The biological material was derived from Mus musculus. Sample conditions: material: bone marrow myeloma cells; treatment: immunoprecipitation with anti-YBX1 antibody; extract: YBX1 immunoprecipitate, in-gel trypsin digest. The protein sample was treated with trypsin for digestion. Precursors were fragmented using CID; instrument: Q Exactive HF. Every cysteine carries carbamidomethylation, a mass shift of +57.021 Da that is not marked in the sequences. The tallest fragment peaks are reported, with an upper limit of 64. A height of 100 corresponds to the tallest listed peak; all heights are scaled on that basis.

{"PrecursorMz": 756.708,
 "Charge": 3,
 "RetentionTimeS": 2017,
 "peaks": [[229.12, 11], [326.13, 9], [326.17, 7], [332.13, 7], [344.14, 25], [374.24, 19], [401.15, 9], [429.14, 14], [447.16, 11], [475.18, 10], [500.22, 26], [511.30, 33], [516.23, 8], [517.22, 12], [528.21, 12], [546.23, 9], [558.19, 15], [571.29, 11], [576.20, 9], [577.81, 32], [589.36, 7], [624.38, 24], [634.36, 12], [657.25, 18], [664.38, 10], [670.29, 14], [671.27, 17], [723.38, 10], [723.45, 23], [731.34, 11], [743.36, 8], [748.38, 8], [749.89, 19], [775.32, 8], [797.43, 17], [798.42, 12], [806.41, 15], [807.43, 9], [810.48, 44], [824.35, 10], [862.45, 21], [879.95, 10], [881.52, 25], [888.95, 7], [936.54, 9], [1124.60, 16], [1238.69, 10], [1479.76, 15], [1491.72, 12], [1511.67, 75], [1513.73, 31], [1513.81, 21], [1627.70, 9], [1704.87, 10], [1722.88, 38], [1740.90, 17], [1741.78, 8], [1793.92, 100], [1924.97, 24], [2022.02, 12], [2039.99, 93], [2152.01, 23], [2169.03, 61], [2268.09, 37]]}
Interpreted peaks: 374.24 = y3 | 511.30 = y4 | 624.38 = y5 | 723.45 = y6 | 810.48 = y7 | 881.52 = y8 | 1124.60 = y10 | 749.89 = y13²⁺ | 1722.88 = y15 | 1793.92 = y16 | 1924.97 = y17 | 2039.99 = y18 | 2169.03 = y19 | 229.12 = b2 | 344.14 = b3 | 475.18 = b4 | 546.23 = b5 | 657.25 = b6 | 797.43 = y14-H2O²⁺ | 1704.87 = y15-H2O | 888.95 = y16-NH3²⁺ | 2152.01 = y19-NH3 | 326.13 = b3-H2O | 528.21 = b5-H2O | 1627.70 = b15-NH3 | 2268.09 = prec | 447.16 = int(EDMA)
Likeliest peptide: VEDMAE(-h2o)LTCLNEASVLHNLK [55%] / VEDMAELT(-h2o)CLNEASVLHNLK [25%] / other [20%]